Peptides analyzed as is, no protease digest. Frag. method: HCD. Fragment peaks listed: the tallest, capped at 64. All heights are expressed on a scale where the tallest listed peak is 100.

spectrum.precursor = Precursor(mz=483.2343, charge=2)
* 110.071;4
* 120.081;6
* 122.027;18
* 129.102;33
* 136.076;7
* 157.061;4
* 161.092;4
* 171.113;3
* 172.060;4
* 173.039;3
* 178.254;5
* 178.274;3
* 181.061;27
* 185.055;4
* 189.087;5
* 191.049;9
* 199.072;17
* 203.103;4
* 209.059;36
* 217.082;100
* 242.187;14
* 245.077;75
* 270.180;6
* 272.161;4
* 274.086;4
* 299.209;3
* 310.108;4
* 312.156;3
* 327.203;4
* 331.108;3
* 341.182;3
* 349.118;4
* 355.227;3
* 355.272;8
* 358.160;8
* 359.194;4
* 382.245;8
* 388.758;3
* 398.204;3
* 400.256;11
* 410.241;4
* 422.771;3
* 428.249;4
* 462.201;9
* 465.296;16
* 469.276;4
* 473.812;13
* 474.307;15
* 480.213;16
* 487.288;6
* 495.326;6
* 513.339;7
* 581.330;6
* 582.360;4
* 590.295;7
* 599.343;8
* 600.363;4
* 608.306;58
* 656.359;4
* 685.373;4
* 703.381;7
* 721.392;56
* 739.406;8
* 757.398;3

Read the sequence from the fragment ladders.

Precursor neutral mass is 964.454 Da (m/z 483.2343, charge state 2+).

y series from the C-terminal end, starting value H2O + H+ (19.018):
y1 122.027: +103.009 = C
y2 209.059: +87.032 = S
y3 310.108: +101.049 = T
y5 480.213: +170.105 = a gap (could be A + V, or G + L/I, in either order)
y6 608.306: +128.093 = K
y7 721.392: +113.086 = L/I
Beyond the last y ion, up to the whole peptide (MH+): 244.07 = a gap (could be D + E, or M(+15.99) + P, in either order)

b ions in order from the N-terminus, measured from a proton (1.007):
b2 245.077: +244.070 = a gap (could be D + E, or M(+15.99) + P, in either order)
b3 358.160: +113.083 = L/I
b5 599.343: +241.183 = a gap (could be K + L/I, in either order)
b6 656.359: +57.016 = G
b7 757.398: +101.039 = T
Between the last b ion and the whole peptide (MH+ - H2O): 190.05 = a gap (could be C + S, in either order)

Joining the ladders at b 599.343 and y 480.213: 113.09 = L/I

Partial sequence: (244.070 Da)LKLGTSC. Leu and Ile weigh the same, so both are written L.

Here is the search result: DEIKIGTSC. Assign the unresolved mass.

DE accounts for the 244.070 gap (calc. 244.070).
Peptide mass: 964.454 Da (calculated).

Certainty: 0.99
Interpreted peaks:
122.027 → y(1)+
161.092 → TS-CO internal
171.113 → IG internal
189.087 → TS internal
191.049 → y(2)-H2O+
209.059 → y(2)+
217.082 → a(2)+
242.187 → IK internal
245.077 → b(2)+
272.161 → IGT internal
299.209 → KIG internal
310.108 → y(3)+
349.118 → y(4)-H2O+
355.272 → IKI internal
358.160 → b(3)+
359.194 → IGTS internal
400.256 → KIGT internal
462.201 → y(5)-H2O+
480.213 → y(5)+
581.330 → b(5)-H2O+
590.295 → y(6)-H2O+
599.343 → b(5)+
608.306 → y(6)+
656.359 → b(6)+
703.381 → y(7)-H2O+
721.392 → y(7)+
739.406 → b(7)-H2O+
757.398 → b(7)+